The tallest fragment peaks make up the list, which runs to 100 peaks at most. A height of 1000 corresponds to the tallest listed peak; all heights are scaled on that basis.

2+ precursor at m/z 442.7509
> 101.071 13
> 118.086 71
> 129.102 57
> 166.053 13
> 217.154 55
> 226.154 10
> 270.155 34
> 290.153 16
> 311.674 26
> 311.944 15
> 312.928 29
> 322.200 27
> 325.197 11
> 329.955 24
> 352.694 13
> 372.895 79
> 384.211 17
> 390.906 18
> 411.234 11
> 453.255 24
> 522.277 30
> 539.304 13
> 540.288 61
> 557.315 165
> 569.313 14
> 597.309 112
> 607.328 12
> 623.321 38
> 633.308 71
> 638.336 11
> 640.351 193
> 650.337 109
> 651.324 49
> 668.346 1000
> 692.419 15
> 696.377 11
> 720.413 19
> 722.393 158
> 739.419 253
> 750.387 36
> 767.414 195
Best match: APRAGSQVV - almost certain
Modifications: none | Monoisotopic mass: 883.4876 Da | Mass error: -0.4 ppm | Bonds covered: 5 of 8 | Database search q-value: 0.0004 | Protein match: FUN14 domain-containing protein 2 (FUNDC2, Q9BWH2) | Location: 5-13 | Observed mass: 883.487 Da | Stretches of unproven order: A1-R3, A4-G5
Fragment annotation: y1 (118.086), y2 (217.154), b3 (325.197), b5 (453.255), b6 (540.288), b7 (668.346), b8 (767.414), b8^2 (384.211), b6-H2O (522.277), b7-H2O (650.337), b7-NH3 (651.324), b8-NH3 (750.387), a7 (640.351), a8 (739.419), internal PRAGSQ (597.309), imm Q (101.071)

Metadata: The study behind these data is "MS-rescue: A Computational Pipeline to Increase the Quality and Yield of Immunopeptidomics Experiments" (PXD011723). Species sampled: Homo sapiens. There was no protease digestion in this experiment. Instrument of acquisition: Orbitrap Fusion Lumos.